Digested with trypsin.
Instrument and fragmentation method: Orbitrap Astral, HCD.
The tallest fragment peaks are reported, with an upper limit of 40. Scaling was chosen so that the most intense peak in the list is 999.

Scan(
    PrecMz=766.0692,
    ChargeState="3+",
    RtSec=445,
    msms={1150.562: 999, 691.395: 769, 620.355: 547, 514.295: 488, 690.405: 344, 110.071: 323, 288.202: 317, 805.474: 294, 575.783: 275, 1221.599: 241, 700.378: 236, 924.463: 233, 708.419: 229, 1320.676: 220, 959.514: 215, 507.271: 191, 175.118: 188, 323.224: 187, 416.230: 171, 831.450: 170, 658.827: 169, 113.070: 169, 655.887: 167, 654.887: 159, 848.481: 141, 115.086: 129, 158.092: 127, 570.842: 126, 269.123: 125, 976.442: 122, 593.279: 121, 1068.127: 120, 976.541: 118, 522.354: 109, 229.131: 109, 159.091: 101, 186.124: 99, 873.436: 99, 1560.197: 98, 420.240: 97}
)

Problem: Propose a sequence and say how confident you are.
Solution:
1. (tmtpro)-DSIAR(cit)QVAPESHWPELR (strong, 90%)

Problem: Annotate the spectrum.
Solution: y1 (175.118) | y2 (288.202) | y4 (514.295) | y5 (700.378) | y7 (924.463) | y9 (1150.562) | y9++ (575.783) | y10 (1221.599) | y11 (1320.676) | b1 (420.240) | b2 (507.271) | b3 (620.355) | b4 (691.395) | b5 (848.481) | b6 (976.541) | y1-NH3 (158.092) | b5-NH3 (831.450) | b5-NH3++ (416.230) | b6-NH3 (959.514) | Imm-H (110.071) | Imm-W (159.091)

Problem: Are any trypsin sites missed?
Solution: There are none.